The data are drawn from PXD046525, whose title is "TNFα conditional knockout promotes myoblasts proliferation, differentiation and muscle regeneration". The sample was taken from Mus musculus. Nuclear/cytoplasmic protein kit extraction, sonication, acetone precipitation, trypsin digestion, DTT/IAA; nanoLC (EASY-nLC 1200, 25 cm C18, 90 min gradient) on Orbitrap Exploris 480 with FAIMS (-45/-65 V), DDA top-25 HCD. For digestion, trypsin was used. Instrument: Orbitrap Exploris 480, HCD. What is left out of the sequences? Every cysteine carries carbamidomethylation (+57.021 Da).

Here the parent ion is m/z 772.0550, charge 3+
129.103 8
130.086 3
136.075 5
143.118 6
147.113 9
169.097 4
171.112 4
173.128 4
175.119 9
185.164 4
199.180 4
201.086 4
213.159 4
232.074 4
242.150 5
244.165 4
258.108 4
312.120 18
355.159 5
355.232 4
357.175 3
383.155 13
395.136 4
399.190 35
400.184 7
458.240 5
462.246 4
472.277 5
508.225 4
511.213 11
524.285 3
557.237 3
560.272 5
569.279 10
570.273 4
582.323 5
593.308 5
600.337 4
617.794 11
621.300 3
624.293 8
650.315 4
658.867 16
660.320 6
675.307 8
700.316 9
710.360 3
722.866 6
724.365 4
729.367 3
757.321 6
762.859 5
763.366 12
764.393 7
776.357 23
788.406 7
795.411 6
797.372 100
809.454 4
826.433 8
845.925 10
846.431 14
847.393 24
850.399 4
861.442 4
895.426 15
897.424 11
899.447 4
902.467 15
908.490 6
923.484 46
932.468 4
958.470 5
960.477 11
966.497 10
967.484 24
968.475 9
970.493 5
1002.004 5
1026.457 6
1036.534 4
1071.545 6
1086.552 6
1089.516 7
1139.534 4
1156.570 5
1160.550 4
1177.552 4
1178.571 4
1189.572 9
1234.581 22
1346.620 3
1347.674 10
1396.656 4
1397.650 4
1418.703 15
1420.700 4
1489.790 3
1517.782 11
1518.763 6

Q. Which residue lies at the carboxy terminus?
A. Arginine, written R.

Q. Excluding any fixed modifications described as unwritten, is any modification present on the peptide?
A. Yes. Modification(s): cyclisation to pyroglutamate on the N-terminus.

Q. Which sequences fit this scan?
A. [-17.0265]-QEAAQLDRPGQGIAVPMGEAHR (confidence 0.99)

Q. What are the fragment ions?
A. 143.12 is int(GI-CO), 171.11 is int(GI), 175.12 is y1, 201.09 is int(EA), 242.15 is int(QL), 258.11 is int(GEA), 312.12 is b3, 355.16 is a4, 357.18 is int(QLD), 383.16 is b4, 399.19 is y7^2+, 400.18 is int(EAAQ), 511.21 is b5, 524.29 is int(PGQGIA), 569.28 is y5, 617.79 is b12^2+, 624.29 is b6, 700.32 is y6, 710.36 is y14^2+, 788.41 is y15^2+, 797.37 is y7, 845.93 is y16^2+, 846.43 is y16^2+ 13C, 895.43 is b8, 902.47 is y17^2+, 966.50 is y18^2+, 967.48 is y9, 1177.55 is b11, 1234.58 is b12, 1347.67 is b13, 1418.70 is b14, 1517.78 is b15

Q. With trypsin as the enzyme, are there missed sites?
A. The peptide contains none.

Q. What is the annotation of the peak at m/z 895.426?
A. At m/z 895.426 the ion is b8, which denotes the first 8 residues (QEAAQLDR), charge 1+.